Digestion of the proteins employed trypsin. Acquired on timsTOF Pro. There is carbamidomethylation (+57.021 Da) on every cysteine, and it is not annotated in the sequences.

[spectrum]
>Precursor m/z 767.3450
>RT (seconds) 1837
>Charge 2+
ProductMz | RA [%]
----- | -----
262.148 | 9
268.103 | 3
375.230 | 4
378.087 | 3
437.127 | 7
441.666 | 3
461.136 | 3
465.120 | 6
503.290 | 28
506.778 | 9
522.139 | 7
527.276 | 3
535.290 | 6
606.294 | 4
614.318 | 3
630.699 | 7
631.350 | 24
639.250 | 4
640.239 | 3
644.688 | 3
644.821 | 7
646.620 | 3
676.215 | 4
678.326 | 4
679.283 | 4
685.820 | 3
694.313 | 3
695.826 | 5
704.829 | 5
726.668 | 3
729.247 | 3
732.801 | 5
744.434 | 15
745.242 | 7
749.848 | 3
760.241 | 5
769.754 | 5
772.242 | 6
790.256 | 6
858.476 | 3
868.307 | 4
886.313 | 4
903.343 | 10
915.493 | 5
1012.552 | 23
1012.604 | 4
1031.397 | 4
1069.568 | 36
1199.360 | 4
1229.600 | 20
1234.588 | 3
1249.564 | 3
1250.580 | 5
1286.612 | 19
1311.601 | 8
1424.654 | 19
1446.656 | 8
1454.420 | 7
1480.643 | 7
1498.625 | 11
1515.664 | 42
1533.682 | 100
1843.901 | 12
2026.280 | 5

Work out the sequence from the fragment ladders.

Taking the precursor at m/z 767.3450 with its charge of 2+, we get a neutral mass of 1532.675 Da.

y ladder, starting at 19.018 for water plus a proton, read from the C-terminus:
y2 262.148: +243.130 = a gap that could be D + K, or R + S
y3 375.230: +113.082 = L/I
y4 503.290: +128.060 = Q
y5 631.350: +128.060 = Q
y6 744.434: +113.084 = L/I
y7 858.476: +114.042 = N
y8 915.493: +57.017 = G
y9 1012.552: +97.059 = P
y10 1069.568: +57.016 = G
y11 1229.600: +160.032 = C(+57.02)
y12 1286.612: +57.012 = G
y13 1446.656: +160.044 = C(+57.02)
Mass difference, last y ion to MH+: 87.03 = S

From the N-terminus, the b series, with one proton (1.007) as its origin:
b 465.120: +464.113 = a gap of unknown composition
b 522.139: +57.019 = G
b 676.215: +154.076 = a gap that could be G + P
b 790.256: +114.041 = N
b 903.343: +113.087 = L/I
b 1031.397: +128.054 = Q

These singly charged ions give only part of the sequence: SCGCGPGNLQQL<gap 243.130>. L is written for L/I.

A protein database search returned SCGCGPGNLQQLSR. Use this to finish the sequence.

243.130: SR, 243.133 by calculation
Whole peptide: calculated 1532.682 Da, measured 1532.675.

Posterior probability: 99%
Assignments: 262.148 is y_2, 375.230 is y_3, 378.087 is int. CGC, 437.127 is a_4, 465.120 is b_4, 503.290 is y_4, 506.778 is y_9++, 522.139 is b_5, 535.290 is y_10++, 606.294 is y_11-H2O++, 614.318 is y_5-NH3, 631.350 is y_5, 676.215 is b_7, 744.434 is y_6, 772.242 is b_8-H2O, 790.256 is b_8, 858.476 is y_7, 886.313 is b_9-NH3, 903.343 is b_9, 915.493 is y_8, 1012.552 is y_9, 1031.397 is b_10, 1069.568 is y_10, 1229.600 is y_11, 1286.612 is y_12, 1446.656 is y_13, 1533.682 is parent